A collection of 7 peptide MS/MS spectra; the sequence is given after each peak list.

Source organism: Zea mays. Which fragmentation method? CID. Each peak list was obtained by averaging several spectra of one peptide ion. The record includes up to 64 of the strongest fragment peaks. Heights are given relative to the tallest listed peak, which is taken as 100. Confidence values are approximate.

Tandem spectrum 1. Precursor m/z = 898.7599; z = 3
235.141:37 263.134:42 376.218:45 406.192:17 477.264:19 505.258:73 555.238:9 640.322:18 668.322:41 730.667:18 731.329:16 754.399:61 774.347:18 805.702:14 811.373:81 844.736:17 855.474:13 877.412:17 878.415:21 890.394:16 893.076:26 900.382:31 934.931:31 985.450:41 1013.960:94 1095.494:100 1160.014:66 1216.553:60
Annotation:
- y(15)²⁺, 877.412
- y(16)²⁺, 934.931
- y(17)²⁺, 985.450
- y(18)²⁺, 1013.960
- y(19)²⁺, 1095.494
- y(20)²⁺, 1160.014
- y(21)²⁺, 1216.553
- y(21)³⁺, 811.373
- b(2), 263.134
- b(3), 376.218
- b(4), 505.258
- b(5), 668.322
- a(2), 235.141
- a(4), 477.264
- a(5), 640.322
- precursor-NH3³⁺, 893.076
- int. LEY, 406.192
Suggested sequence: YVLEYGTDC[+57.0215]LEMHVGAIERPGER
Certainty: 0.90
Could also be: none
Matched intensity: 78%

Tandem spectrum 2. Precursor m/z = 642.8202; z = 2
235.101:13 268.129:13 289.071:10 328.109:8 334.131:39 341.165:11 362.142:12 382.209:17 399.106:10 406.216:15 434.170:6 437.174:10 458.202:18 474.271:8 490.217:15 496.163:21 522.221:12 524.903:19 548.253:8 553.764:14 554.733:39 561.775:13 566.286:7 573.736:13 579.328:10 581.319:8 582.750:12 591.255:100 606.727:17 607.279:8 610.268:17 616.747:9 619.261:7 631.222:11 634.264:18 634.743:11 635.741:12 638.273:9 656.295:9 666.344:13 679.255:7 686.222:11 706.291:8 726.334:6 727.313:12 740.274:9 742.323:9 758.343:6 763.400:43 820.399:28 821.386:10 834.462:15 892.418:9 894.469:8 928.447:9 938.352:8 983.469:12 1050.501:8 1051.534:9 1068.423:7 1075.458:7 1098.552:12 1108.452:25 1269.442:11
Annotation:
- y(5), 579.328
- y(6), 666.344
- y(7), 763.400
- y(7)²⁺, 382.209
- y(8), 834.462
- y(10), 1050.501
- b(2), 235.101
- b(5), 522.221
- b(6), 619.261
- b(7), 706.291
- b(10)-H2O²⁺, 490.217
Suggested sequence: YASEAPSPGHLR
Certainty: 0.90
Could also be: none
Matched intensity: 18%

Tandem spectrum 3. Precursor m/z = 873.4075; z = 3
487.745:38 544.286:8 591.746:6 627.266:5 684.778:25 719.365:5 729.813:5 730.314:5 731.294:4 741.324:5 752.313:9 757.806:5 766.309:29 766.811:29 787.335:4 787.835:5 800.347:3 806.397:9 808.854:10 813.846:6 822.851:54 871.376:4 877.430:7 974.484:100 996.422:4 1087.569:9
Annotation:
- y(6), 719.365
- y(7), 806.397
- y(8), 877.430
- y(9), 974.484
- y(9)²⁺, 487.745
- y(10), 1087.569
- y(10)²⁺, 544.286
- b(9), 996.422
- b(11)²⁺, 591.746
- b(12)²⁺, 627.266
- b(13)²⁺, 684.778
- b(14)²⁺, 766.309
- b(15)²⁺, 822.851
- b(16)²⁺, 871.376
- b(15)-H2O²⁺, 813.846
- b(14)²⁺ 13C, 766.811
Suggested sequence: WPKPDADADADADYLPASDC[+57.0215]AIIK
Certainty: 0.90
Could also be: none
Matched intensity: 86%

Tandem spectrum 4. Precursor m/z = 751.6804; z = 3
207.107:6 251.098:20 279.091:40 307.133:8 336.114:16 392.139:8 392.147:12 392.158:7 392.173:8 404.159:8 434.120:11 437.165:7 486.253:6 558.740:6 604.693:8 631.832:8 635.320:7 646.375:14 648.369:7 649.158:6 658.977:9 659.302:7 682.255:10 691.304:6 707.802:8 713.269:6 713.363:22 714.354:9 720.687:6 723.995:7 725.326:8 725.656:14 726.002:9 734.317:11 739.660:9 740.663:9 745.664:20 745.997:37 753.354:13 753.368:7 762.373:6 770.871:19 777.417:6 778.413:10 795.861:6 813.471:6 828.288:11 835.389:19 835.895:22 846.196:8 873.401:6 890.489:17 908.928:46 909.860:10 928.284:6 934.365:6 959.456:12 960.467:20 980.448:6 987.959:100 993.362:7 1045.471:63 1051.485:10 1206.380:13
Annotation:
- y(5), 646.375
- y(6), 777.417
- y(7), 890.489
- y(10)²⁺, 631.832
- y(11)²⁺, 713.363
- y(12)²⁺, 770.871
- y(13)²⁺, 835.389
- y(14)²⁺, 908.928
- y(15)²⁺, 959.456
- y(16)²⁺, 987.959
- y(16)³⁺, 658.977
- y(17)²⁺, 1045.471
- b(2), 279.091
- b(3), 336.114
- b(4), 437.165
- b(6), 713.269
- b(7), 828.288
- b(11)²⁺, 682.255
- y(12)-NH3²⁺, 762.373
- a(2), 251.098
- precursor-H2O³⁺, 745.664
- precursor-NH3³⁺, 745.997
- int. FED, 392.139
- int. KDEL, 486.253
- y(16)³⁺ 13C, 659.302
- y(13)²⁺ 13C, 835.895
Suggested sequence: YDGTFEDYKDELMEEIKK
Certainty: 0.99
Could also be: none
Matched intensity: 63%

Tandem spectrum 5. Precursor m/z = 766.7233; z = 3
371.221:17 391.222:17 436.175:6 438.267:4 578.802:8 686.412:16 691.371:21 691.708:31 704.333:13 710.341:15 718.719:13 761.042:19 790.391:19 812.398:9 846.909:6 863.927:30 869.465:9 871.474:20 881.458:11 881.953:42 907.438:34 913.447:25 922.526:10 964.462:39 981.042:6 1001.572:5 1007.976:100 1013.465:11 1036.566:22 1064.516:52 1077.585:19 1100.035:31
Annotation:
- y(8), 922.526
- y(15)²⁺, 790.391
- y(16)²⁺, 863.927
- y(17)²⁺, 907.438
- y(18)²⁺, 964.462
- y(19)²⁺, 1007.976
- y(20)²⁺, 1064.516
- y(21)²⁺, 1100.035
- b(4), 371.221
- precursor-NH3³⁺, 761.042
- int. SNSF, 436.175
Suggested sequence: VALSNSFGFGGHN[+0.9840]SSILFAPFK
Certainty: 0.90
Could also be: none
Matched intensity: 52%

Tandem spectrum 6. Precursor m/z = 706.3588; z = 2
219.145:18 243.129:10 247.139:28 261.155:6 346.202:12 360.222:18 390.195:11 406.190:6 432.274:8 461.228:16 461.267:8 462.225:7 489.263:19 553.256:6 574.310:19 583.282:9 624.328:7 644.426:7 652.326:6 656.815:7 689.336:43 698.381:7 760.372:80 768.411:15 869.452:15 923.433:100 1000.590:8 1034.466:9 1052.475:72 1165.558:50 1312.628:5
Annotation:
- y(4), 346.202
- y(5), 461.228
- y(6), 574.310
- y(7), 689.336
- y(8), 760.372
- y(9), 923.433
- y(9)²⁺, 462.225
- y(10), 1052.475
- y(11), 1165.558
- y(11)²⁺, 583.282
- y(12), 1312.628
- y(12)²⁺, 656.815
- b(2), 247.139
- b(3), 360.222
- b(4), 489.263
- b(5), 652.326
- y(10)-H2O, 1034.466
- a(2), 219.145
- a(4), 461.267
- a(5), 624.328
- int. LE, 243.129
- int. FL, 261.155
- int. FLE, 390.195
- int. LEY, 406.190
- int. FLEY, 553.256
Suggested sequence: VFLEYADIDGAAK
Certainty: 0.99
Could also be: none
Matched intensity: 90%

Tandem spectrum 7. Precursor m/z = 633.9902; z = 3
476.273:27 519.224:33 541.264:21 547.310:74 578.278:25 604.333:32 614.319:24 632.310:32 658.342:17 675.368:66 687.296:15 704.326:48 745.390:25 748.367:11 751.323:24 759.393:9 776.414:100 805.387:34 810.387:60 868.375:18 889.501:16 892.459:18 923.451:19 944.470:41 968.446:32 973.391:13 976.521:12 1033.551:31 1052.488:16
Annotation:
- y(4), 476.273
- y(5), 547.310
- y(6), 675.368
- y(7), 776.414
- y(8), 889.501
- y(9), 976.521
- y(10), 1033.551
- b(5), 541.264
- b(6), 704.326
- y(6)-NH3, 658.342
- y(7)-NH3, 759.393
- b(6)-NH3, 687.296
Suggested sequence: VQQANYYGSLTQASTIR
Certainty: 0.99
Could also be: none
Matched intensity: 49%